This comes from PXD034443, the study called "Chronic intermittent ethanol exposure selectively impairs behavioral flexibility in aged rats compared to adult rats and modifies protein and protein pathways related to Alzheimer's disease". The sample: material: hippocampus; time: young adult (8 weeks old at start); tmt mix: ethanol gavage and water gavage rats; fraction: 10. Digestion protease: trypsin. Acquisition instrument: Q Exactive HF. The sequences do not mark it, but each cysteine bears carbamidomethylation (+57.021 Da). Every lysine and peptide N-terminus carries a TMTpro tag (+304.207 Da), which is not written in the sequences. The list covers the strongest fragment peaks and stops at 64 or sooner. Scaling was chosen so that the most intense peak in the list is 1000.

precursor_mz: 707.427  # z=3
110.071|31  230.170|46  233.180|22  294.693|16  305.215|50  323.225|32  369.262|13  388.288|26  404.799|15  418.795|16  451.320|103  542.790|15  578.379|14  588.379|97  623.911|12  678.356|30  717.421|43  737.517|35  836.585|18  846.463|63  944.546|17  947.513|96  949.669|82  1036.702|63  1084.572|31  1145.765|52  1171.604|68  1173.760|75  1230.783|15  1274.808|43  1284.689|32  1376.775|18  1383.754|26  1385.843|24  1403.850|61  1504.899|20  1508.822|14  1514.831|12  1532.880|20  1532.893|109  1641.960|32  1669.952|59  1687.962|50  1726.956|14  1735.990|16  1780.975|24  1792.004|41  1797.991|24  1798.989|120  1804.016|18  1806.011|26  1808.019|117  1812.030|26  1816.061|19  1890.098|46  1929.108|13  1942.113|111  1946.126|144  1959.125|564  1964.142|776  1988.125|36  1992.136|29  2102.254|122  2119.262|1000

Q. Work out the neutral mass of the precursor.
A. That works out to 2119.259 Da: (m/z − 1.00728) × 3.

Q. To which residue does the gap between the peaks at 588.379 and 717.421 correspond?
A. Difference 129.042, in line with glutamate (E) (residue mass 129.043).

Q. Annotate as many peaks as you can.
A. b8+ 1532.89 | y1+ 451.32 | y2+ 588.38 | y5+ 947.51 | b3+ 949.67 | b5+ 1173.76 | y7+ 1171.60 | y4+ 846.46 | b4+ 1036.70 | b7+ 1403.85 | b9+ 1669.95 | a5+ 1145.77 | tag ion 305.22 | y3+ 717.42 | b6+ 1274.81 | b1+ 737.52 | a9+ 1641.96 | y8+ 1284.69 | y6+ 1084.57 | immonium H 110.07 | y9+ 1383.75 | b7-H2O+ 1385.84 | a8+ 1504.90 | b2+ 836.59 | y2++ 294.69 | b2++ 418.80 | y6++ 542.79 | b5-H2O++ 578.38 | b1++ 369.26

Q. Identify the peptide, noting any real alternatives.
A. KVLSHTEEHK, secure, 99%

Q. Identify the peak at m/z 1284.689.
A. Peak m/z 1284.689 -> y8+: the last 8 residues (LSHTEEHK), charge 1+.

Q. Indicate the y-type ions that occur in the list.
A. y1, y2, y3, y4, y5, y6, y7, y8 and y9.